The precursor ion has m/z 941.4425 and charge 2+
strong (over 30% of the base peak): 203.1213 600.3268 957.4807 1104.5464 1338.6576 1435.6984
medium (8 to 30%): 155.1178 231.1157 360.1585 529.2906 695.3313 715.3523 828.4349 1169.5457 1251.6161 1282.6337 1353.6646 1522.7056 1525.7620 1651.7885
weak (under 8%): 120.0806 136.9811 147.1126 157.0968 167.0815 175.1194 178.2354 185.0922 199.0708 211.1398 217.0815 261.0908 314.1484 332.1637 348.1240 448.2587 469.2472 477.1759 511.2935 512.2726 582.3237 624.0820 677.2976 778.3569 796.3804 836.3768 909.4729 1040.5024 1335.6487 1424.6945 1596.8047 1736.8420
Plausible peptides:
* VMESPSFFELDAPAWR (confident)
Mods: none
Formula: C87H124N20O25S
Theoretical neutral mass: 1880.8767 Da
Share of listed intensity explained: 75%
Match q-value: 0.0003
Explained peaks:
- y12, 1435.70
- y5, 600.33
- y9, 1104.55
- y11, 1338.66
- y8, 957.48
- a2, 203.12
- y10, 1251.62
- b2, 231.12
- y4, 529.29
- y6, 715.35
- y7, 828.43
- y14, 1651.79
- b3, 360.16
- y1, 175.12
- internal SP, 185.09
- internal MES, 348.12
- internal SP-H2O, 167.08
- immonium F, 120.08
- internal ME, 261.09
- a3, 332.16
- internal ES, 217.08
- internal SP-CO, 157.10
- internal ES-H2O, 199.07

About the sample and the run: Species in the dataset: Spodoptera frugiperda and Trichoplusia ni. Recorded for this sample: strain: High Five; material: cells; extract: tryptic peptides, high pH reversed-phase prefractionated; method: MaxQuant Andromeda peak list, HCD FTMS. The digest was prepared with trypsin. Processing: isotope clusters collapsed and converted to charge 1; other peaks left as measured.